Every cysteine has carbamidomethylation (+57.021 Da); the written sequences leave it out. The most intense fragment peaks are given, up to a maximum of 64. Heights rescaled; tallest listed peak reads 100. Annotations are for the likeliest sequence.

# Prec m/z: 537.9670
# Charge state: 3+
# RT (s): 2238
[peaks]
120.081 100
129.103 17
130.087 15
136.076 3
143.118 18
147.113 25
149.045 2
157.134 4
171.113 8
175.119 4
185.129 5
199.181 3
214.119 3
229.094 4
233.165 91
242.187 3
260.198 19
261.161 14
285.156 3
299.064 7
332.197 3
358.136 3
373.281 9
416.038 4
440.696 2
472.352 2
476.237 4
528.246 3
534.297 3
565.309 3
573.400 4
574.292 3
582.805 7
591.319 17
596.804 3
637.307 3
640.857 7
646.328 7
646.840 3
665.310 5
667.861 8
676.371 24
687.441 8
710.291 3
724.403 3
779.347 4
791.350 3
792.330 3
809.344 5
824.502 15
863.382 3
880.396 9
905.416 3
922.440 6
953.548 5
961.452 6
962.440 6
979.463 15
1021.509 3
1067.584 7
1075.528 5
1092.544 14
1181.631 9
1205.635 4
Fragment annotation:
147.113	y1 +K
260.198	y2 +L
373.281	y3 +L
472.352	y4 +V
573.400	y5 +T
687.441	y6 +N
824.502	y7 +H
953.548	y8 +E
1067.584	y9 +N
534.297	y9++
1181.631	y10 +N
591.319	y10++
640.857	y11++ +V
676.371	y12++ +A
261.161	b2 +FI
332.197	b3 +A
129.103	y1-H2O
130.087	y1-NH3
242.187	y2-H2O
582.805	y10-NH3++
667.861	y12-NH3++
724.403	y13-NH3++
233.165	a2
143.118	int(AV-CO)
157.134	int(IA-CO)
171.113	int(AV)
185.129	int(IA)
214.119	int(VN)
229.094	int(NN)
285.156	int(AVN)
358.136	int(NNE)
120.081	F immonium
Likeliest peptide: FIAVNNEHNTVLLK
Reliability: confident
Runners-up: none
Chemical formula: C73H118N20O21; Calculated mass: 1610.8780 Da; Cleavages seen: 12 of 13; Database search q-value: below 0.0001; Protein: CBS domain-containing protein (FUG_LOCUS237190, A0A4U9ER73); Species: Gibberella zeae; Measured neutral mass: 1610.879 Da; Residues whose order the peaks leave open: F1-I2

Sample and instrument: Species sampled: Fusarium graminearum. The sample: extract: stress granule-enriched fraction. The digesting enzyme was trypsin. Mass spectrometer used: Q Exactive.